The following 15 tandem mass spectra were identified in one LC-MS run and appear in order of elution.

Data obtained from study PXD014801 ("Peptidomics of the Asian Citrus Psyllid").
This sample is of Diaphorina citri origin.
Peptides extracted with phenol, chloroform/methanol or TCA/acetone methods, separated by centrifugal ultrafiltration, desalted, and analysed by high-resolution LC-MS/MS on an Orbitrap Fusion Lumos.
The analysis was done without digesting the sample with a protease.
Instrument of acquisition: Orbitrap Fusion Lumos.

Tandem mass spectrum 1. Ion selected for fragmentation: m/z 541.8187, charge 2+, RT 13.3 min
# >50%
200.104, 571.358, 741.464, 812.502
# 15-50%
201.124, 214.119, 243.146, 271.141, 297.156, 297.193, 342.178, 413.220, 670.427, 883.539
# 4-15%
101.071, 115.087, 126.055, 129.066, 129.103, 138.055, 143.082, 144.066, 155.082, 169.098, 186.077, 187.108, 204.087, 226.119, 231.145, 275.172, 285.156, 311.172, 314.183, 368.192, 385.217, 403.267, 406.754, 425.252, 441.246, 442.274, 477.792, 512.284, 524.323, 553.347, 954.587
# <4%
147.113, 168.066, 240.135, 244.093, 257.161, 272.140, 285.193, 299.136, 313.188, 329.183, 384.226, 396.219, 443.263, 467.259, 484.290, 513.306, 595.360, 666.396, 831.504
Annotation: 147.113: y1 +K, 275.172: y3 +GA, 403.267: y4 +K, 571.358: y6 +PA, 670.427: y7 +V, 741.464: y8 +A, 812.502: y9 +A, 406.754: y9++, 883.539: y10 +A, 442.274: y10++, 477.792: y11++ +A, 513.306: y12++ +A, 129.066: b2 +GA, 200.104: b3 +A, 271.141: b4 +A, 342.178: b5 +A, 512.284: b7 +AV, 129.103: y1-H2O, 201.124: y2-NH3, 257.161: y3-H2O, 101.071: a2, 243.146: a4, 314.183: a5, 484.290: a7, 115.087: int(AA-CO), 143.082: int(AA), 169.098: int(PA), 214.119: int(AAA), 285.156: int(AAAA), 297.193: int(PAK), 313.188: int(AAAV), 425.252: int(PAKGA)
Top hit: GAAAAAVPAKGAK
Assignment confidence: 0.99
Alternative assignments: none in contention
Backbone bonds with an ion: 10 of 12 | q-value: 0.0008 | From protein: Small ribosomal subunit protein eS6 (LOC103506970, A0A3Q0INC1)

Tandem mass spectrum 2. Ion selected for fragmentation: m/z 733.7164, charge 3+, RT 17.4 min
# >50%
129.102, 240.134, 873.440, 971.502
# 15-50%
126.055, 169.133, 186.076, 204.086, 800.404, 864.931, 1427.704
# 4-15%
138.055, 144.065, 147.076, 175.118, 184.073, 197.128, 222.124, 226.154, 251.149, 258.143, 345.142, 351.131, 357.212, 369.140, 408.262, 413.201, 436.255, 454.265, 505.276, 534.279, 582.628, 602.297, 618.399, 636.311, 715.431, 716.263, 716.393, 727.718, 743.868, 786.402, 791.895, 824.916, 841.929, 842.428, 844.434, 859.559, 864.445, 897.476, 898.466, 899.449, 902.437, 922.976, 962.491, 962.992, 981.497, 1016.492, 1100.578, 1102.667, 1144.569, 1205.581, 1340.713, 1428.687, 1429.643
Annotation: 147.076: y1 +Q, 602.297: y5, 844.434: y7 +NK, 981.497: y8 +H, 1205.581: y10 +SH, 824.916: y14++, 873.440: y15++ +P, 922.976: y16++ +V, 971.502: y17++ +P, 258.143: b2 +EK, 454.265: b4 +PV, 864.445: y15-H2O++, 864.931: y15-NH3++, 962.491: y17-H2O++, 962.992: y17-NH3++, 240.134: b2-H2O, 436.255: b4-H2O, 727.718: prec-H2O+++, 169.133: int(PV-CO), 197.128: int(PV), 226.154: int(KP), 357.212: int(VEK), 413.201: int(PSVE)
Top hit: EKPVPSVEKSHHNKPNMIQ
Assignment confidence: 0.99
Alternative assignments: none in contention
Backbone bonds with an ion: 9 of 18 | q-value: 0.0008 | From protein: Death-associated protein 1 (LOC103518836, A0A1S3DJB6)

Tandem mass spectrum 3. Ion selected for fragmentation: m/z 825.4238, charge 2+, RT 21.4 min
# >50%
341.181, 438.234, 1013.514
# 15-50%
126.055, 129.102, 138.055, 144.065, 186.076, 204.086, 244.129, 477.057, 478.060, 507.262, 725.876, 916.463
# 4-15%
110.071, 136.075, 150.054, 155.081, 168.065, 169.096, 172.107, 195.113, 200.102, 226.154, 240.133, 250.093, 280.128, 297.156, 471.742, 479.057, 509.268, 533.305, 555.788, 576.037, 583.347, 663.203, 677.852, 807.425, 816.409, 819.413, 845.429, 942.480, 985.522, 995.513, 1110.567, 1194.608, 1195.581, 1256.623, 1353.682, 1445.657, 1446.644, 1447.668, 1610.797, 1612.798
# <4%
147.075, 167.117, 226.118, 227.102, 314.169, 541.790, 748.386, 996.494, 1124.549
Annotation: 147.075: y1 +Q, 244.129: y2 +P, 341.181: y3 +P, 438.234: y4 +P, 509.268: y5 +A, 1256.623: y12, 1353.682: y13 +P, 725.876: y14++ +P, 200.102: b2 +QA, 297.156: b3 +P, 226.118: y2-H2O, 227.102: y2-NH3, 280.128: b3-NH3, 1124.549: b11-NH3, 1194.608: b12-H2O, 1195.581: b12-NH3, 172.107: a2, 816.409: prec-H2O++, 533.305: int(PPPLQ), 110.071: Imm-H
Top hit: QAPPPLQSQGHAPPPQ
Assignment confidence: 0.99
Alternative assignments: none in contention
Backbone bonds with an ion: 8 of 15 | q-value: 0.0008 | From protein: GATA zinc finger domain-containing protein 10-like (LOC103520656, A0A3Q0JGB3)

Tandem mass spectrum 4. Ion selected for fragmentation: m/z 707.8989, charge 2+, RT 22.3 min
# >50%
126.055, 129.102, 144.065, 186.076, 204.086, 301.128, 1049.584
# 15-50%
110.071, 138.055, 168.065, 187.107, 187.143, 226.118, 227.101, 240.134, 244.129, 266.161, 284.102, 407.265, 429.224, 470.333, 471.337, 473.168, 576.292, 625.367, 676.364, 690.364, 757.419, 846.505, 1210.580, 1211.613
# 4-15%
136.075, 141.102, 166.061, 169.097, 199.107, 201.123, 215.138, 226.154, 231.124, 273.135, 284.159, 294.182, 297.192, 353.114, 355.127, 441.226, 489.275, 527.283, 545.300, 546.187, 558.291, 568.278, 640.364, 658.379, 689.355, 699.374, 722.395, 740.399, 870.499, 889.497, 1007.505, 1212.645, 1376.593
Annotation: 757.419: y7, 870.499: y8 +I, 215.138: b2 +TI, 545.300: b5 +DKS, 658.379: b6 +I, 740.399: y7-NH3, 441.226: b4-NH3, 527.283: b5-H2O, 640.364: b6-H2O, 187.143: a2, 699.374: prec-NH3++
Top hit: TIDKSIPAKNTLN
Assignment confidence: 0.90
Alternative assignments: none in contention
Backbone bonds with an ion: 3 of 12 | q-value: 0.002

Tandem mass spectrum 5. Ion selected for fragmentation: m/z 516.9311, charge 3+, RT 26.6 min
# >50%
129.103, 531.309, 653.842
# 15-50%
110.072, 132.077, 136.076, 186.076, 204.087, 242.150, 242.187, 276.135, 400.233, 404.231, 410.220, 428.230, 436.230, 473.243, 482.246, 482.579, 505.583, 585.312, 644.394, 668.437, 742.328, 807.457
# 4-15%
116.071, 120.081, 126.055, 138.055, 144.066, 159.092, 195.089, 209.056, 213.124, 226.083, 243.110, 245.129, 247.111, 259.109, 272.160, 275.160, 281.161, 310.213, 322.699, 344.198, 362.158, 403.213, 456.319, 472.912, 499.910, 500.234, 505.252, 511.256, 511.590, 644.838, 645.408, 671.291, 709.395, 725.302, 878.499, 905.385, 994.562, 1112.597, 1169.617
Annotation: 247.111: y2 +PM, 403.213: y3 +R, 531.309: y4 +K, 644.394: y5 +L, 322.699: y5++, 807.457: y6 +Y, 404.231: y6++, 878.499: y7 +A, 1112.597: y9 +SF, 1169.617: y10 +G, 585.312: y10++, 653.842: y11++ +H, 436.230: y11+++, 243.110: b2 +NQ, 671.291: b6, 742.328: b7 +A, 905.385: b8 +Y, 644.838: y11-H2O++, 226.083: b2-NH3, 362.158: b3-H2O, 725.302: b7-NH3, 511.256: prec-NH3+++, 195.089: int(HG), 242.187: int(LK), 110.072: Imm-H, 120.081: Imm-F, 136.076: Imm-Y, 511.590: prec-NH3+++ M+1
Top hit: NQHGSFAYLKRPM
Assignment confidence: 0.99
Alternative assignments: none in contention
Backbone bonds with an ion: 9 of 12 | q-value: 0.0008 | From protein: Inter-alpha-trypsin inhibitor heavy chain H3-like (LOC103507072, A0A3Q0ITY8)

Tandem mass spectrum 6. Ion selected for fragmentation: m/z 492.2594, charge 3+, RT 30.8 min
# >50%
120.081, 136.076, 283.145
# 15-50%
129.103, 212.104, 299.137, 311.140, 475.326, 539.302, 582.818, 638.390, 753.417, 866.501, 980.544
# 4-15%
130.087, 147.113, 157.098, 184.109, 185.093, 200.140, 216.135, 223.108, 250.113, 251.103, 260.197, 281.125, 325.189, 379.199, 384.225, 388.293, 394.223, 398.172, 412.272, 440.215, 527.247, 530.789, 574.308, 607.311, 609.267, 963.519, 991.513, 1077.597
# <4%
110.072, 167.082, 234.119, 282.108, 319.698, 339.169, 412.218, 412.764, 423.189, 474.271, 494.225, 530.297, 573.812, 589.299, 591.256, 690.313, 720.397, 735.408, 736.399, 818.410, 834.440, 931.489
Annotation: 147.113: y1 +K, 260.197: y2 +I, 388.293: y3 +K, 475.326: y4 +S, 638.390: y5 +Y, 319.698: y5++, 753.417: y6 +D, 866.501: y7 +I, 980.544: y8 +N, 1077.597: y9 +P, 539.302: y9++, 582.818: y10++ +S, 311.140: b2 +FY, 398.172: b3 +S, 609.267: b5 +PN, 129.103: y1-H2O, 130.087: y1-NH3, 735.408: y6-H2O, 963.519: y8-NH3, 530.297: y9-H2O++, 530.789: y9-NH3++, 573.812: y10-H2O++, 574.308: y10-NH3++, 591.256: b5-H2O, 283.145: a2, 157.098: int(SP-CO), 167.082: int(SP-H2O), 184.109: int(PN-CO), 185.093: int(SP), 212.104: int(PN), 216.135: int(SK), 223.108: int(YS-CO), 251.103: int(YS), 281.125: int(SPN-H2O), 299.137: int(SPN), 325.189: int(PNI), 379.199: int(YSK), 412.218: int(SPNI), 440.215: int(PNID), 494.225: int(DYSK), 690.313: int(PNIDYS), 120.081: Imm-F, 136.076: Imm-Y
Top hit: FYSPNIDYSKIK
Assignment confidence: 0.99
Alternative assignments: none in contention
Backbone bonds with an ion: 10 of 11 | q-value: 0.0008 | From protein: Putative mitochondrial NADH dehydrogenase (Ubiquinone) 1 alpha subcomplex (Q0PXZ1)

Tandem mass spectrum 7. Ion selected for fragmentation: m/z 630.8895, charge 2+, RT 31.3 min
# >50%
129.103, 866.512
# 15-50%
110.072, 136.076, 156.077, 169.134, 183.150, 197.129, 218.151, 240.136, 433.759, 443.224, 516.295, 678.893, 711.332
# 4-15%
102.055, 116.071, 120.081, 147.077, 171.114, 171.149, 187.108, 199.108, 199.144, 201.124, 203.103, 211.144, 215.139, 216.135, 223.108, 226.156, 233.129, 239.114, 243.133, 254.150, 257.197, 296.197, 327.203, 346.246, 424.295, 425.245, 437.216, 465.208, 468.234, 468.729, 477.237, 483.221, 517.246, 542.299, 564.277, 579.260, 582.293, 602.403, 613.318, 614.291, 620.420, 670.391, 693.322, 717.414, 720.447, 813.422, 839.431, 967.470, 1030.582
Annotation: 147.077: y1 +Q, 443.224: y4 +PAQ, 542.299: y5 +V, 670.391: y6 +K, 866.512: y8 +PV, 433.759: y8++, 199.144: b2 +VV, 296.197: b3 +P, 425.245: y8-NH3++, 171.149: a2, 424.295: int(VPVK)
Top hit: VVPVPVKVPAQQ
Assignment confidence: 0.99
Alternative assignments: none in contention
Backbone bonds with an ion: 7 of 11 | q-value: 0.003 | From protein: Cuticle protein 8-like (LOC103512186, A0A1S4EF94)

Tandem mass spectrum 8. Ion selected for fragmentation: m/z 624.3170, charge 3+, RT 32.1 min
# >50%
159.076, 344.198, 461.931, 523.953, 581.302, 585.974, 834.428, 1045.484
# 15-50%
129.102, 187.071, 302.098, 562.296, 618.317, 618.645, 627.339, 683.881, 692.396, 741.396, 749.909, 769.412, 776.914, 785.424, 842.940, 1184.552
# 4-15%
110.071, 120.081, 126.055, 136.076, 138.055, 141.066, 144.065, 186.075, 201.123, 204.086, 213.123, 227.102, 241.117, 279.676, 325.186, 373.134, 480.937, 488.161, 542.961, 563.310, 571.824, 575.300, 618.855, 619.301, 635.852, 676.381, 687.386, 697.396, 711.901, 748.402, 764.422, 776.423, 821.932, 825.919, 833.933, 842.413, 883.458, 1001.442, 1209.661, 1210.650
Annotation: 687.386: y5, 344.198: y5++, 571.824: y9++, 635.852: y10++ +Q, 692.396: y11++ +L, 749.909: y12++ +D, 785.424: y13++ +A, 523.953: y13+++, 842.940: y14++ +D, 562.296: y14+++, 585.974: y15+++ +A, 187.071: b2 +DA, 302.098: b3 +D, 373.134: b4 +A, 488.161: b5 +D, 1184.552: b11, 563.310: y9-NH3++, 627.339: y10-NH3++, 683.881: y11-NH3++, 741.396: y12-NH3++, 776.423: y13-H2O++, 776.914: y13-NH3++, 833.933: y14-H2O++, 834.428: y14-NH3++, 159.076: a2, 618.317: prec-H2O+++, 618.645: prec-NH3+++
Top hit: DADADLQARLDNLRRE
Assignment confidence: 0.90
Alternative assignments: none in contention
Backbone bonds with an ion: 8 of 15 | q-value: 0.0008 | From protein: Charged multivesicular body protein 2a isoform X1 (LOC103518178, A0A1S3DI33)

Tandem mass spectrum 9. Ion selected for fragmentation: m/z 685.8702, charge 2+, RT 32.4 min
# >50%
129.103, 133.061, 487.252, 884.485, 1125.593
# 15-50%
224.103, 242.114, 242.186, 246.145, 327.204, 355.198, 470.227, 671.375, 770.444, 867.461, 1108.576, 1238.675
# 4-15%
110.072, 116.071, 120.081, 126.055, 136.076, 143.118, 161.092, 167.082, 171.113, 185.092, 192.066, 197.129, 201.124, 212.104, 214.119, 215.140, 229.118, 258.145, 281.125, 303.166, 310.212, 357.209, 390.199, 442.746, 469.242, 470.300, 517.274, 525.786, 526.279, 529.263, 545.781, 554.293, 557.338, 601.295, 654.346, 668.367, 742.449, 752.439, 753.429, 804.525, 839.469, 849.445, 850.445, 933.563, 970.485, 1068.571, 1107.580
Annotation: 133.061: y1 +N, 246.145: y2 +L, 303.166: y3 +G, 390.199: y4 +S, 487.252: y5 +P, 601.295: y6 +N, 242.186: b2 +KL, 470.300: b4 +DL, 671.375: b6 +SN, 770.444: b7 +V, 884.485: b8 +N, 442.746: b8++, 1068.571: b10 +PS, 1125.593: b11 +G, 1238.675: b12 +L, 229.118: y2-NH3, 469.242: y5-H2O, 470.227: y5-NH3, 654.346: b6-NH3, 752.439: b7-H2O, 867.461: b8-NH3, 525.786: b10-H2O++, 526.279: b10-NH3++, 1107.580: b11-H2O, 554.293: b11-H2O++, 742.449: a7, 143.118: int(GL-CO), 167.082: int(PS-H2O), 171.113: int(GL), 185.092: int(PS), 201.124: int(LS), 212.104: int(NP), 214.119: int(NV), 224.103: int(PSG-H2O), 242.114: int(PSG), 258.145: int(SGL), 355.198: int(PSGL), 1108.576: b11-H2O M+1
Top hit: KLDLSNVNPSGLN
Assignment confidence: 0.99
Alternative assignments: none in contention
Backbone bonds with an ion: 9 of 12 | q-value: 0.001 | From protein: Neuropeptide CCH1 (A0A2U9PFQ1)

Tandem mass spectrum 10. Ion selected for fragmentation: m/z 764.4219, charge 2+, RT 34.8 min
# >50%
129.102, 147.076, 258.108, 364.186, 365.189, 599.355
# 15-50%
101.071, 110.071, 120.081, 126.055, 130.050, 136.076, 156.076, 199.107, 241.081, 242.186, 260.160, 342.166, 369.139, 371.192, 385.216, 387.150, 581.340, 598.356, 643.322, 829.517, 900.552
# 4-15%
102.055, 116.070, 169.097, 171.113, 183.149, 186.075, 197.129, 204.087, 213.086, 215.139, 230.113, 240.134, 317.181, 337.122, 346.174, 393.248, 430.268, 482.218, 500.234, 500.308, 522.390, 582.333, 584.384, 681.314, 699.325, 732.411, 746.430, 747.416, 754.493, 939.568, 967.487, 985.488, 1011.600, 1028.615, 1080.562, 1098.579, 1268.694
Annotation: 147.076: y1 +Q, 260.160: y2 +L, 317.181: y3 +G, 430.268: y4 +I, 829.517: y8, 900.552: y9 +A, 1028.615: y10 +Q, 387.150: b3 +EEQ, 500.234: b4 +L, 699.325: b6 +QA, 985.488: b9 +GKT, 1098.579: b10 +I, 1268.694: b12 +IG, 130.050: y1-NH3, 754.493: y7-H2O, 241.081: b2-H2O, 369.139: b3-H2O, 482.218: b4-H2O, 681.314: b6-H2O, 967.487: b9-H2O, 1080.562: b10-H2O, 102.055: a1, 371.192: int(EQL), 385.216: int(QAGK), 101.071: Imm-Q
Top hit: EEQLQAGKTIIGLQ
Assignment confidence: 0.99
Alternative assignments: none in contention
Backbone bonds with an ion: 9 of 13 | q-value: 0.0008 | From protein: Transgelin (LOC103518515, A0A1S3DH29)

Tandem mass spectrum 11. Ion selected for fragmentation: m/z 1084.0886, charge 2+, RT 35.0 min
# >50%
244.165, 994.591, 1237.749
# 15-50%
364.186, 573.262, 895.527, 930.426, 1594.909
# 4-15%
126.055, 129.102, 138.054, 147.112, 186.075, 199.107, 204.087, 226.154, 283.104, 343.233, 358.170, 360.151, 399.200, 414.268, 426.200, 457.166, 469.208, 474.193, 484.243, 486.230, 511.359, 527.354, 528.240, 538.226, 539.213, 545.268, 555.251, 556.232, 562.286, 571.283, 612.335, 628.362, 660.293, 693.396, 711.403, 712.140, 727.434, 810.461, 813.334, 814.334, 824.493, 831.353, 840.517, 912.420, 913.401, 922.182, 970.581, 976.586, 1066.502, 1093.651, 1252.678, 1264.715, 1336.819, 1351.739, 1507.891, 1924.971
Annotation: 147.112: y1 +K, 244.165: y2 +P, 343.233: y3 +V, 414.268: y4 +A, 527.354: y5 +L, 1237.749: y12, 1336.819: y13 +V, 1507.891: y15 +GN, 1594.909: y16 +S, 360.151: b4, 474.193: b5 +N, 573.262: b6 +V, 660.293: b7 +S, 831.353: b9 +GN, 930.426: b10 +V, 129.102: y1-H2O, 226.154: y2-H2O, 457.166: b5-NH3, 555.251: b6-H2O, 556.232: b6-NH3, 814.334: b9-NH3, 912.420: b10-H2O, 913.401: b10-NH3, 545.268: a6, 358.170: int(NVSG), 399.200: int(GQNV), 484.243: int(PGLSE), 612.335: int(PGLSEK)
Top hit: SSGQNVSGNVPGLSEKVLAVPK
Assignment confidence: 0.99
Alternative assignments: none in contention
Backbone bonds with an ion: 11 of 21 | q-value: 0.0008 | From protein: Uncharacterized protein LOC113472191 isoform X1 (LOC113472191, A0A3Q0JGY9)

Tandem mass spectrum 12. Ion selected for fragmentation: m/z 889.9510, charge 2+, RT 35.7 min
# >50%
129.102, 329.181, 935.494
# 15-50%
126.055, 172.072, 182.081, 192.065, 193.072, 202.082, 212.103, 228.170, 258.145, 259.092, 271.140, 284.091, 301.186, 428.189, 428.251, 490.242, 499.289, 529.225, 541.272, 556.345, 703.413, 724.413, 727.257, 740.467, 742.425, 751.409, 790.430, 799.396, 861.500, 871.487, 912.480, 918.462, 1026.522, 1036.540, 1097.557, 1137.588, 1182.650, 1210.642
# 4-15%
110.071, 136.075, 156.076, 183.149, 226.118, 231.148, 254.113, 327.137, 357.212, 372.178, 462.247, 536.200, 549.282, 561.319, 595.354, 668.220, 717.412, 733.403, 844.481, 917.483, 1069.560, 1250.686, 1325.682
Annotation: 156.076: y1 +H, 327.137: y3 +NG, 428.189: y4 +T, 541.272: y5 +L, 751.409: y7 +PI, 935.494: y9 +PS, 1036.540: y10 +T, 1137.588: y11 +T, 172.072: b2 +NG, 271.140: b3 +V, 529.225: b5 +EE, 733.403: y7-H2O, 917.483: y9-H2O, 918.462: y9-NH3, 254.113: b3-NH3, 329.181: int(LTN), 372.178: int(EEL), 110.071: Imm-H
Top hit: NGVEELTTPSPILTNGH
Assignment confidence: 0.99
Alternative assignments: none in contention
Backbone bonds with an ion: 11 of 16 | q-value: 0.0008 | From protein: Proteoglycan 4 (LOC103512155, A0A3Q0IZ37)

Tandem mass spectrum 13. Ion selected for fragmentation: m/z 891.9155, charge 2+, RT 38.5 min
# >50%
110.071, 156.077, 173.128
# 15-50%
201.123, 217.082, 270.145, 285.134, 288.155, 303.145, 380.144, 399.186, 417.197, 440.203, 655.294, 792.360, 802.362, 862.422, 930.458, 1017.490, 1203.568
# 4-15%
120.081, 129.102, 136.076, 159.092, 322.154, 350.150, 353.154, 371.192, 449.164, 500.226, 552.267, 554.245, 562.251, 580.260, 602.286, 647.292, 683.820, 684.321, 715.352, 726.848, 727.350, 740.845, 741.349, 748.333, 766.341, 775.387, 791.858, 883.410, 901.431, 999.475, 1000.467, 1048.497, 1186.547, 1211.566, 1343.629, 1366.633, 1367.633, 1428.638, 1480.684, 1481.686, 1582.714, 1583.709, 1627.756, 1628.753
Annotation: 156.077: y1 +H, 303.145: y2 +F, 440.203: y3 +H, 554.245: y4 +N, 655.294: y5 +T, 802.362: y6 +F, 930.458: y7 +K, 1017.490: y8 +S, 1203.568: y9 +W, 602.286: y9++, 1366.633: y10 +Y, 683.820: y10++, 1582.714: y12 +SE, 791.858: y12++, 201.123: b2 +SI, 288.155: b3 +S, 417.197: b4 +E, 580.260: b5 +Y, 766.341: b6 +W, 1343.629: b11, 1480.684: b12 +H, 740.845: b12++, 1627.756: b13 +F, 285.134: y2-H2O, 999.475: y8-H2O, 1000.467: y8-NH3, 1186.547: y9-NH3, 270.145: b3-H2O, 399.186: b4-H2O, 562.251: b5-H2O, 1211.566: b10-H2O, 173.128: a2, 552.267: a5, 217.082: int(SE), 322.154: int(YW-CO), 350.150: int(YW), 353.154: int(TNH), 380.144: int(SEY), 500.226: int(FTNH), 110.071: Imm-H, 120.081: Imm-F, 136.076: Imm-Y, 159.092: Imm-W, 684.321: y10++ M+1, 741.349: b12++ M+1, 792.360: y12++ M+1, 1367.633: y10 M+1, 1481.686: b12 M+1, 1583.709: y12 M+1, 1628.753: b13 M+1
Top hit: SISEYWSKFTNHFH
Assignment confidence: 0.99
Alternative assignments: none in contention
Backbone bonds with an ion: 12 of 13 | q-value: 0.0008 | From protein: Uncharacterized protein LOC108253501 (LOC108253501, A0A1S4ELN8)

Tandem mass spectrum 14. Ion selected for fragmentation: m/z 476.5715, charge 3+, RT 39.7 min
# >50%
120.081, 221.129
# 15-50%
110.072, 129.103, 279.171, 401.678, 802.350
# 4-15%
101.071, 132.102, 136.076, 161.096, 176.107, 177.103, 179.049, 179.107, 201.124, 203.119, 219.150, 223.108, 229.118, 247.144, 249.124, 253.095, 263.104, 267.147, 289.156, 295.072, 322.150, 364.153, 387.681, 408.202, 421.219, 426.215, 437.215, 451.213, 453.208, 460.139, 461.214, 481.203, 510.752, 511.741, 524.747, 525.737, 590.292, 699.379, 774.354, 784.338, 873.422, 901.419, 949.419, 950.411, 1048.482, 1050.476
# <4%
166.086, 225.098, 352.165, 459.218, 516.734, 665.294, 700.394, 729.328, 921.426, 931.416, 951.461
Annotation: 132.102: y1 +L, 279.171: y2 +F, 699.379: y6, 951.461: y8 +DH, 590.292: y10++ +DI, 249.124: b2 +TF, 364.153: b3 +D, 729.328: b6 +IDH, 1050.476: b9 +PSH, 525.737: b9++, 459.218: b4-H2O, 516.734: b9-H2O++, 221.129: a2, 201.124: int(DI-CO), 219.150: int(VF-CO), 225.098: int(SH), 229.118: int(DI), 247.144: int(VF), 253.095: int(DH), 263.104: int(FD), 322.150: int(HPS), 421.219: int(PSHV), 481.203: int(DIDH), 110.072: Imm-H, 120.081: Imm-F
Top hit: TFDIDHPSHVFL
Assignment confidence: 0.99
Alternative assignments: none in contention
Backbone bonds with an ion: 7 of 11 | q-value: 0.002 | From protein: Uncharacterized protein LOC113469268 (LOC113469268, A0A3Q0J7F0)

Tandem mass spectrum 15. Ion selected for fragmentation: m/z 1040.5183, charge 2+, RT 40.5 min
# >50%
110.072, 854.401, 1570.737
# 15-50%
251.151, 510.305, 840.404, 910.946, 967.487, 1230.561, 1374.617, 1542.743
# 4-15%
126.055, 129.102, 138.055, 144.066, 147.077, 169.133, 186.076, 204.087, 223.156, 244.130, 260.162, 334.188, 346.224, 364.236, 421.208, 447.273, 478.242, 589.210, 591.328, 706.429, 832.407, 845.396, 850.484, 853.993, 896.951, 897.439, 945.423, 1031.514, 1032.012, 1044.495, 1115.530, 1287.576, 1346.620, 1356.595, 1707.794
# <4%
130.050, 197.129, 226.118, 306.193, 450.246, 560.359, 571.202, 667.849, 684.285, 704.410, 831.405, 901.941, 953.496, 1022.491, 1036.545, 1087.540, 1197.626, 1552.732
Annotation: 147.077: y1 +Q, 260.162: y2 +L, 510.305: y4 +HI, 706.429: y6 +PV, 850.484: y8 +GS, 1036.545: y10 +AD, 130.050: b1 +(ac)-S, 589.210: b5, 945.423: b8 +LSR, 1044.495: b9 +V, 1115.530: b10 +A, 1230.561: b11 +D, 1287.576: b12 +G, 1374.617: b13 +S, 1570.737: b15 +PV, 1707.794: b16 +H, 854.401: b16++, 910.946: b17++ +I, 967.487: b18++ +L, 571.202: b5-H2O, 684.285: b6-H2O, 1356.595: b13-H2O, 1552.732: b15-H2O, 845.396: b16-H2O++, 901.941: b17-H2O++, 1087.540: a10, 1346.620: a13, 1542.743: a15, 1031.514: prec-H2O++, 1032.012: prec-NH3++, 169.133: int(PV-CO), 197.129: int(PV), 223.156: int(HI-CO), 251.151: int(HI), 334.188: int(PVH), 364.236: int(HIL), 447.273: int(PVHI), 560.359: int(PVHIL), 110.072: Imm-H
Top hit: (ac)-SEDNTLSRVADGSPVHILQ
Assignment confidence: 0.99
Alternative assignments: none in contention
Backbone bonds with an ion: 12 of 18 | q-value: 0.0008 | From protein: Gamma-secretase subunit PEN-2 (LOC103511763, A0A1S3D5C1)